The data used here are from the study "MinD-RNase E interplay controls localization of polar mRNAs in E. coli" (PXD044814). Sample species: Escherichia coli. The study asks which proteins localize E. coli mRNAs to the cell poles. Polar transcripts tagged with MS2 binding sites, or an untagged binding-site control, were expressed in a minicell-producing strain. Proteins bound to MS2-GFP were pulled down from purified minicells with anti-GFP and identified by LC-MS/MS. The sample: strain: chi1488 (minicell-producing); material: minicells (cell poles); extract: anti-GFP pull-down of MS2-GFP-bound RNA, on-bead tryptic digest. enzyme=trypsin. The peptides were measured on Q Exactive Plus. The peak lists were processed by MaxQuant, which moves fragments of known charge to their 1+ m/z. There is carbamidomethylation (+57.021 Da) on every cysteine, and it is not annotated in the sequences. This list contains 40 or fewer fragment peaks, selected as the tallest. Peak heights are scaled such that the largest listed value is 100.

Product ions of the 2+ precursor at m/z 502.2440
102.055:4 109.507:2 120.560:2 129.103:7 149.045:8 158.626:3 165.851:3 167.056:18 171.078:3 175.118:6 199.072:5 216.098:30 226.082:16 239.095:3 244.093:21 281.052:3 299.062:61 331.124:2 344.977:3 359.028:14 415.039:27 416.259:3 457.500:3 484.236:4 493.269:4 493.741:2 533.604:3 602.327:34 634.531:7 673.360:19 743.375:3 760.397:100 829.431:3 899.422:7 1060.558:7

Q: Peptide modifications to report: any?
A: No, none.

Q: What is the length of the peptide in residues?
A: The peptide has 9 residues.

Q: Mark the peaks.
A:
y1+	175.118
y3+	416.259
y5+	602.327
y6+	673.360
y7+	760.397
b2+	244.093
b3+	331.124
b2-H2O+	226.082
a2+	216.098
imm(E)	102.055

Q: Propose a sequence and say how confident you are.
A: NESAGEQLR (very strong)

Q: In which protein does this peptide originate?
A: USG-1 protein (usg, P08390), residues 40 to 48.

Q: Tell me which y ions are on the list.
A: y1, y3, y5, y6 and y7.